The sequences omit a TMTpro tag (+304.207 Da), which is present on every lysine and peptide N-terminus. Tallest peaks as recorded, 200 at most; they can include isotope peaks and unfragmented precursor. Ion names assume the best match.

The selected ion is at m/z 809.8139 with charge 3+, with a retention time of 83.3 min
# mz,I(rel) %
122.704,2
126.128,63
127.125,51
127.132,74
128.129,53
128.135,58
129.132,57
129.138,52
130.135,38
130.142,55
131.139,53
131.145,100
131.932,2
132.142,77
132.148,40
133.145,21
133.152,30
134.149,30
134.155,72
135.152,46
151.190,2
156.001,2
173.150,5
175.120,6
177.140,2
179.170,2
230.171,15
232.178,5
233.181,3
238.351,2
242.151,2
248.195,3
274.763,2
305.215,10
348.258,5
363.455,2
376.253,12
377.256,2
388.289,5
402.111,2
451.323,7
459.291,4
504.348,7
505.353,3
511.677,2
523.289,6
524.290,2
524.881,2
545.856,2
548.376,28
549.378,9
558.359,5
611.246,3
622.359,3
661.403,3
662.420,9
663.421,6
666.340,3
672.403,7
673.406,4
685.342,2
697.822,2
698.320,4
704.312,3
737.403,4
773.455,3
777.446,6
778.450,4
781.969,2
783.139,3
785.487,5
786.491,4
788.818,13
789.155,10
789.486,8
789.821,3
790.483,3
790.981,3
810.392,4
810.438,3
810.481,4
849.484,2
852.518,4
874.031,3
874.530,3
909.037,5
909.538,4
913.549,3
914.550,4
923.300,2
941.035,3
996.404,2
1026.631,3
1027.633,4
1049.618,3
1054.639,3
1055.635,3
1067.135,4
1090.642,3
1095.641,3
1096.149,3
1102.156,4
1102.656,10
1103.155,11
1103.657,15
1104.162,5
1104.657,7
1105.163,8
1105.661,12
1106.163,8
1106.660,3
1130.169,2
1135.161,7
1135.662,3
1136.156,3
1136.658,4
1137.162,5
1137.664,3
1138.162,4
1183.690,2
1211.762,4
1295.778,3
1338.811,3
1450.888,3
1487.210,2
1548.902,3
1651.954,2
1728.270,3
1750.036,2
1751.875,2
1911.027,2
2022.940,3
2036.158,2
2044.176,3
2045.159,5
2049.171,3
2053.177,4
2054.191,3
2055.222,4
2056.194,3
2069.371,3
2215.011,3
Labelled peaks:
y1: 451.32
y2: 548.38
y3: 662.42
y4: 777.45
y7: 1450.89
b1: 376.25
b2: 523.29
b3: 622.36
b5: 849.48
b2-CH4SO: 459.29
b3-CH4SO: 558.36
b4-CH4SO: 672.40
b5-CH4SO: 785.49
b6-CH4SO: 913.55
b7-CH4SO: 1026.63
a1: 348.26
int IQKD: 789.49
whole tag: 305.22
reporter ion: 126.13
reporter ion: 127.13
reporter ion: 127.13
reporter ion: 128.13
reporter ion: 128.14
reporter ion: 129.13
reporter ion: 129.14
reporter ion: 130.14
reporter ion: 130.14
reporter ion: 131.14
reporter ion: 131.15
reporter ion: 132.14
reporter ion: 132.15
reporter ion: 133.15
reporter ion: 133.15
reporter ion: 134.15
reporter ion: 134.16
reporter ion: 135.15
b1+i: 377.26
b2+i: 524.29
y2+i: 549.38
y3+i: 663.42
b4-CH4SO+i: 673.41
y4+i: 778.45
b5-CH4SO+i: 786.49
int IQKD+i: 790.48
b7-CH4SO+i: 1027.63
Match: AM[+15.9949]VNLQIQKDNPK (prob. 99%)
Mods: oxidation on M2
Formula: C88[13C]21H186N22[15N]6O30S
Calculated mass: 2426.4137 Da
Precursor mass error: +2.5 ppm
Matched intensity: 75%
Bond coverage: 9 of 12
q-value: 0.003
Taxon: Mus musculus
Order not fixed by the main ion series: N4-L5, I7-K9

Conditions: Organism: Mus musculus. Conditions of this sample: run type: fraction series; material: cerebellum; fraction: 30. The protease here was trypsin. Instrument used: Orbitrap Exploris 480. Fragmentation used: HCD.